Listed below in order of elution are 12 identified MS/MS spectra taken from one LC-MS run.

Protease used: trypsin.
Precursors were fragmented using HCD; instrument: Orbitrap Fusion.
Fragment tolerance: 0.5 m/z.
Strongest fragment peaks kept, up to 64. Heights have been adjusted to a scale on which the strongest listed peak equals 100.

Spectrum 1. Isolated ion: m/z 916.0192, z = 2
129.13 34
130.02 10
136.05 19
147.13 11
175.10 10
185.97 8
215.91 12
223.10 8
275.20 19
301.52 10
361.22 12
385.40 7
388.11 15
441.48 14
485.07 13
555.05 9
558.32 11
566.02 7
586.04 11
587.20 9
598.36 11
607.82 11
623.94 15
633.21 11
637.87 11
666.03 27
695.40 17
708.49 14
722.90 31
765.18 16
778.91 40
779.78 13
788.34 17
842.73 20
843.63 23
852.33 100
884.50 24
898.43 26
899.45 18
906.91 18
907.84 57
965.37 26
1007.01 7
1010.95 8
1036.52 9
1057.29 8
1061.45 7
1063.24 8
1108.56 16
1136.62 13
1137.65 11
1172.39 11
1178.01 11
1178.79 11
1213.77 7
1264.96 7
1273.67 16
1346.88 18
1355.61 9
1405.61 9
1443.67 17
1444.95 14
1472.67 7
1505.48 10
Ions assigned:
147.13	y1
275.20	y2
388.11	y3
558.32	y5
695.40	y6
1346.88	y11
485.07	b4
1136.62	b9
1273.67	b10
666.03	b11++
1443.67	b12
778.91	b13++
129.13	y1-H2O
906.91	parent-H2O++
907.84	parent-NH3++
1137.65	b9 isotope
ID: LTNRQTFQFHGILKK, probability 99%

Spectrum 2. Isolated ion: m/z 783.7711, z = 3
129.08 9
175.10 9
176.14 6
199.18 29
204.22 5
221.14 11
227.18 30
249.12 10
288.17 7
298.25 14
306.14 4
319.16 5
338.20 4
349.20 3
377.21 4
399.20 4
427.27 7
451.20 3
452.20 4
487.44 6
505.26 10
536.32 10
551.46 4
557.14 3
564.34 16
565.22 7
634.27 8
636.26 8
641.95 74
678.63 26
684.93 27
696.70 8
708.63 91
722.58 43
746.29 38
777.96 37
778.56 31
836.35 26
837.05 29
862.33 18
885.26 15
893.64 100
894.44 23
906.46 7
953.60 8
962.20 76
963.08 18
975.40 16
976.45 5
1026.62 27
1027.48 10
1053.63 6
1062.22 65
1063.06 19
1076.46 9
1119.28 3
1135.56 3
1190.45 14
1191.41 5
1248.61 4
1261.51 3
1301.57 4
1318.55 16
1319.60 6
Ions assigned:
175.10	y1
487.44	y10++
551.46	y11++
722.58	y15++
836.35	y17++
893.64	y18++
962.20	y19++
641.95	y19+++
1026.62	y20++
684.93	y20+++
1062.22	y21++
746.29	y22+++
227.18	b2
298.25	b3
427.27	b4
564.34	b5
906.46	b8
1135.56	b11
1248.61	b12
199.18	a2
536.32	a5
708.63	y21+++ or b14-H2O++
777.96	parent-H2O+++
565.22	b5 isotope
ID: LLAEHNLDASAIKGTGVGGRLTR, probability 90%

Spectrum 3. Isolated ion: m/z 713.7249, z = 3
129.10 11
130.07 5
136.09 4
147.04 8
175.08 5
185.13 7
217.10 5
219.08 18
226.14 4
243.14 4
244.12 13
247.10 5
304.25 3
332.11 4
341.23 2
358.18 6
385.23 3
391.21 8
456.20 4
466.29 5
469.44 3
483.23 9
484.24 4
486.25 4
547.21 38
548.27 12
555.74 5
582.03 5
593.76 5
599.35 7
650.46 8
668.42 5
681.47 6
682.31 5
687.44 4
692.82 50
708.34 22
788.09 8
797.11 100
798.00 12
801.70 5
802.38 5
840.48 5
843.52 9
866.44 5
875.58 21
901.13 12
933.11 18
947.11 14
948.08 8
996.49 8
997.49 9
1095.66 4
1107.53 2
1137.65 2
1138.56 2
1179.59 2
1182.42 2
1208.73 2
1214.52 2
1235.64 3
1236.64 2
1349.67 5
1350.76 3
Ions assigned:
147.04	y1
244.12	y2
358.18	y3
486.25	y4
599.35	y5
840.48	y7
1137.65	y10
797.11	y14++
947.11	y17++
996.49	y18++
247.10	b2
304.25	b3
547.21	b5
593.76	b11++
650.46	b12++
997.49	b18++
129.10	y1-H2O
226.14	y2-H2O
341.23	y3-NH3
1235.64	y11-NH3
788.09	y14-H2O++
219.08	a2
548.27	b5 isotope
1138.56	y10 isotope
1236.64	y11-NH3 isotope
ID: M[Oxidation]VGKDPRSDIALIQIQNPK, probability 99%

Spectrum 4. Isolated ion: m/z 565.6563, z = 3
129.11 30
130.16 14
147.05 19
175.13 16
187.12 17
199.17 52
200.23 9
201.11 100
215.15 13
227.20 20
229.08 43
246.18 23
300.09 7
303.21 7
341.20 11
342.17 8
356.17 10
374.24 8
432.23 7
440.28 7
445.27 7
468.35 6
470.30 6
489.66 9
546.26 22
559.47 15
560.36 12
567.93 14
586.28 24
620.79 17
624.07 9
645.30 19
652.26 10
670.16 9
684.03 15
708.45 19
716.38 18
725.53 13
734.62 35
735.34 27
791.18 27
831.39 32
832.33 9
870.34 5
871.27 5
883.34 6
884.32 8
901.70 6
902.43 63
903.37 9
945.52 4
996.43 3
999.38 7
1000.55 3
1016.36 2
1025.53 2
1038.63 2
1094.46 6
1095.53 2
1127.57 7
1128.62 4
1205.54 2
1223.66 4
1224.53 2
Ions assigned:
147.05	y1
246.18	y2
586.28	y5
870.34	y7
999.38	y8
1127.57	y9
620.79	y10++
670.16	y11++
734.62	y12++
227.20	b2
356.17	b3
725.53	b12++
129.11	y1-H2O
229.08	y2-NH3
1223.66	y10-NH3
945.52	b8-NH3
546.26	b9-H2O++
199.17	a2
716.38	y6-NH3 or b12-H2O++
1000.55	y8 isotope
1128.62	y9 isotope
1224.53	y10-NH3 isotope
ID: LLEVIKEHFPQDVK, probability 99%

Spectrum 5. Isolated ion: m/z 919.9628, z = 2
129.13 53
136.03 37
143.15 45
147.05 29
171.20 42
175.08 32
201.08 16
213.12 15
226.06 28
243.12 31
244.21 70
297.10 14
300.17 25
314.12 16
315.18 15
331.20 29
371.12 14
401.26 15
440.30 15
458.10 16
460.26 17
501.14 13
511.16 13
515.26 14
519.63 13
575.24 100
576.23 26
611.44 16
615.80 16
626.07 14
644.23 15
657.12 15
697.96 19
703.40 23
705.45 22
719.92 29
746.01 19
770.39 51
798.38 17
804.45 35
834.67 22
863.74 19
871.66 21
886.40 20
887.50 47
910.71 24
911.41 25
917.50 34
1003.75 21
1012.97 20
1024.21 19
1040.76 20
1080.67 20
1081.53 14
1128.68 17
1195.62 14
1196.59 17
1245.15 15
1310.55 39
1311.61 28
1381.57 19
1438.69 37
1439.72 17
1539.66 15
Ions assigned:
147.05	y1
244.21	y2
331.20	y3
575.24	y5
703.40	y6
804.45	y7
917.50	y8
1080.67	y9
1195.62	y10
1310.55	y11
1381.57	y12
1438.69	y13
719.92	y13++
1539.66	y14
770.39	y14++
171.20	b2
300.17	b3
401.26	b4
458.10	b5
644.23	b7
798.38	b15++
129.13	y1-H2O
226.06	y2-H2O
314.12	y3-NH3
460.26	y4-H2O
440.30	b5-H2O
511.16	b6-H2O
143.15	a2
136.03	immonium Y
576.23	y5 isotope
1081.53	y9 isotope
1311.61	y11 isotope
1439.72	y13 isotope
ID: GLETGADDYITKPFSPK, probability 99%

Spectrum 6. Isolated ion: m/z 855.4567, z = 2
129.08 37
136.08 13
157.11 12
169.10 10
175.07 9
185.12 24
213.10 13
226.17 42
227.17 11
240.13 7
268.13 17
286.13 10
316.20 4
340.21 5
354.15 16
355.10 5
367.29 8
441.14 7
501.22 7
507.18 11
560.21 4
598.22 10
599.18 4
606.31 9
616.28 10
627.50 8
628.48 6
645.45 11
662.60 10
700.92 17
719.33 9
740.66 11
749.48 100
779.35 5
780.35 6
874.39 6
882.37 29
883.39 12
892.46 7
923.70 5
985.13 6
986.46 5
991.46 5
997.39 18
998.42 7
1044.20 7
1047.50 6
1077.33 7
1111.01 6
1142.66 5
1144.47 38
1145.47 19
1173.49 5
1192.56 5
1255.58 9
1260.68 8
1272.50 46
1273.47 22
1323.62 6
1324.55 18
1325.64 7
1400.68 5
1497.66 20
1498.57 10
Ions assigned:
175.07	y1
507.18	y4
606.31	y5
719.33	y6
882.37	y7
997.39	y8
1144.47	y9
1272.50	y10
1400.68	y11
700.92	y11++
1497.66	y12
749.48	y12++
213.10	b2
991.46	b8
157.11	y1-H2O
1255.58	y10-NH3
185.12	a2
136.08	immonium Y
883.39	y7 isotope
998.42	y8 isotope
1145.47	y9 isotope
1273.47	y10 isotope
1498.57	y12 isotope
ID: LVPKQFDYLVNSMR, probability 99%

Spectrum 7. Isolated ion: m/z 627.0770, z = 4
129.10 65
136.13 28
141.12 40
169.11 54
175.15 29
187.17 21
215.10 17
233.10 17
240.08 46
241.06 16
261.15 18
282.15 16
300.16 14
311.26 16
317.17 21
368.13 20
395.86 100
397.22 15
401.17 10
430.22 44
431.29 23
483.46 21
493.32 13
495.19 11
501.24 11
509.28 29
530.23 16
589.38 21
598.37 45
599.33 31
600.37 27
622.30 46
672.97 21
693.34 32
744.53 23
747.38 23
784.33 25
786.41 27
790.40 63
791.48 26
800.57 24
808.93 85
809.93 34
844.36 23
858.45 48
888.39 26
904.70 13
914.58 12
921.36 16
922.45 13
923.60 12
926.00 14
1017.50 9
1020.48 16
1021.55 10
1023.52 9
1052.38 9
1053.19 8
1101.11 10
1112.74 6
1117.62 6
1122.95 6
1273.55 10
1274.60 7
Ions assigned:
261.15	y2
509.28	y4
622.30	y5
693.34	y6
790.40	y7
395.86	y7++
888.39	y15++
300.16	b6++
744.53	b13++
808.93	b14++
858.45	b15++
129.10	y1-H2O
844.36	b8-NH3
215.10	a2
791.48	y7 isotope
ID: KNTPGTMMILRDEEVPALFTNK, probability 90%

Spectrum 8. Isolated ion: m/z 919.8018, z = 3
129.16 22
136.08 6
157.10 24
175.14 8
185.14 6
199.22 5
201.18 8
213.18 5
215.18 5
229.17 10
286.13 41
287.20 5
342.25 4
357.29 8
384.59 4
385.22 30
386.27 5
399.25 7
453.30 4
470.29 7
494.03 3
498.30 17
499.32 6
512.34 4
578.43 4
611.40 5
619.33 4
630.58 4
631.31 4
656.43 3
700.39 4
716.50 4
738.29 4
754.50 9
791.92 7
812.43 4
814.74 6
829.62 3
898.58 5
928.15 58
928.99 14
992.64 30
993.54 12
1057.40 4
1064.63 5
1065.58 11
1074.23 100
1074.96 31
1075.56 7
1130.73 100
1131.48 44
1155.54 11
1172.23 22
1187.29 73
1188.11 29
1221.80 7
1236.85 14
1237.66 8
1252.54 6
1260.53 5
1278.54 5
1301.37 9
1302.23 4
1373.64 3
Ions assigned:
175.14	y1
1155.54	y9
578.43	y9++
700.39	y11++
928.15	y15++
1074.23	y17++
1130.73	y18++
1187.29	y19++
1236.85	y20++
1301.37	y21++
157.10	b2
286.13	b3
385.22	b4
498.30	b5
611.40	b6
399.25	y3-H2O
1252.54	y10-H2O
129.16	a2
470.29	a5
992.64	y16++ or b17++
136.08	immonium Y
386.27	b4 isotope
499.32	b5 isotope
ID: GVEVIIYEPVMKEDSFFNSRLER, probability 99%

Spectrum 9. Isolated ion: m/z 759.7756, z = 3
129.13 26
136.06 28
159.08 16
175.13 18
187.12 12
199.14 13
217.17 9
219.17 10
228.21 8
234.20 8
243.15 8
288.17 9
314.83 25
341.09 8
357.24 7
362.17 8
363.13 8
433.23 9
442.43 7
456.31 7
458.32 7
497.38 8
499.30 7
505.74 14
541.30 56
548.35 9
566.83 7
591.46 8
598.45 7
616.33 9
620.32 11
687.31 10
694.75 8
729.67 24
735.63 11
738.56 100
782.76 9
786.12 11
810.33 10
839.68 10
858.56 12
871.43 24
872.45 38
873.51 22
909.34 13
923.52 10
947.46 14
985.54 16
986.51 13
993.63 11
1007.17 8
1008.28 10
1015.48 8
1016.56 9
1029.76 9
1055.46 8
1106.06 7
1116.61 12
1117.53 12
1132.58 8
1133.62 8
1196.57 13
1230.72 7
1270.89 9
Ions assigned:
175.13	y1
505.74	y9++
871.43	b7
541.30	y10++ or b9++
1196.57	y11 or b10
ID: M[Oxidation]LIRVEIPIDAPGIDALLRR, probability 90%

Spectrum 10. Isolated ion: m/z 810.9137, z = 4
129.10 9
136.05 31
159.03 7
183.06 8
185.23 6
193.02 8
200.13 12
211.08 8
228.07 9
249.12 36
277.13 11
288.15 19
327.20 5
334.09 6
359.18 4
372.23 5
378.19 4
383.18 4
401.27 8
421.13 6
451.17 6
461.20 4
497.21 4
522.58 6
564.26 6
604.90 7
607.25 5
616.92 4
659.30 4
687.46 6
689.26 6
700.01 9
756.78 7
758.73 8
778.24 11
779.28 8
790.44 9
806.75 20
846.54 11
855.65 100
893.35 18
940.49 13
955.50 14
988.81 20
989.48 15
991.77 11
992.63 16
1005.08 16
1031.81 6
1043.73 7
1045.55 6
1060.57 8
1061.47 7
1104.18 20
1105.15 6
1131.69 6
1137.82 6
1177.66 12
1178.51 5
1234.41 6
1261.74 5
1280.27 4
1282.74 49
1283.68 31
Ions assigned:
687.46	y5
992.63	y8
846.54	y14++
991.77	y16++
1104.18	y18++
1177.66	y19++
1282.74	y21++
855.65	y21+++
893.35	y22+++
955.50	y24+++
988.81	y25+++
277.13	b2
378.19	b3
564.26	b5
659.30	b6-H2O
249.12	a2
806.75	parent-H2O++++
136.05	immonium Y
ID: LYTGEIPLFSHYQIESQIESAFQREVR, probability 99%

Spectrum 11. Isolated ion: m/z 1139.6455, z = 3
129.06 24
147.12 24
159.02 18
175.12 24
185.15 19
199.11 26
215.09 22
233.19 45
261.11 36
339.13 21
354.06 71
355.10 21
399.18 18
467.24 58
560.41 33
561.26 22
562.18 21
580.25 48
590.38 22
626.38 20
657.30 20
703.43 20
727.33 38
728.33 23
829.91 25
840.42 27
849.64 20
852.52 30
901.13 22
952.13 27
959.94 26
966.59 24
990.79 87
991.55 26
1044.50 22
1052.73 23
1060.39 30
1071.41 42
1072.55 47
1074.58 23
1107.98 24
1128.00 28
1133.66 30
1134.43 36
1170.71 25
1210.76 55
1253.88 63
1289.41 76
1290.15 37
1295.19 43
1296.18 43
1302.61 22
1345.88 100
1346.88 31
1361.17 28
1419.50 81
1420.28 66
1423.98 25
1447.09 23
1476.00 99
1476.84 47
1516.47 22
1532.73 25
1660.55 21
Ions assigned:
175.12	y1
852.52	y15++
952.13	y17++
1072.55	y19++
1253.88	y23++
1289.41	y24++
1345.88	y25++
1419.50	y26++
1476.00	y27++
1532.73	y28++
354.06	b3
467.24	b4
580.25	b5
727.33	b6
840.42	b7
1290.15	b24++
199.11	b2-H2O
1133.66	parent-H2O+++
355.10	b3 isotope
728.33	b6 isotope
ID: TDHILFIASGAFQIAKPSDLIPELQGRLPIR, probability 90%

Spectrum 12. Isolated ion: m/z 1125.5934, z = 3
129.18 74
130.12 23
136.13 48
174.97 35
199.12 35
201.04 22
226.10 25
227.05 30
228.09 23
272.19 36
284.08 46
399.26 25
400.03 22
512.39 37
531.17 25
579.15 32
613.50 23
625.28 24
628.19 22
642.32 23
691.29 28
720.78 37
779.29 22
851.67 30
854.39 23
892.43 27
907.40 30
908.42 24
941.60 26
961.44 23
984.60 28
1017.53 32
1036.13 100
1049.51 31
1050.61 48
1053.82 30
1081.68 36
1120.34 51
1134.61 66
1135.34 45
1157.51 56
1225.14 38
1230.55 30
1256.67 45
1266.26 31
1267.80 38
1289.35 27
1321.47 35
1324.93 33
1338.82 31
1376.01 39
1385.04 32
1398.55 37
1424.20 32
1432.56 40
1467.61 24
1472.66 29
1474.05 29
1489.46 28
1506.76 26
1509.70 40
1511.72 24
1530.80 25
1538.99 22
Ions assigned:
174.97	y1
691.29	y5
907.40	y7
1157.51	y9
720.78	y12++
941.60	y17++
628.19	y17+++
1267.80	y23++
1324.93	y24++
1376.01	y25++
1432.56	y26++
1489.46	y27++
1036.13	y28+++
512.39	b5
625.28	b6
531.17	b10++
136.13	immonium Y
ID: GIVKNLTDYGAFVDLGGVDGLLHITDMAWKR, probability 90%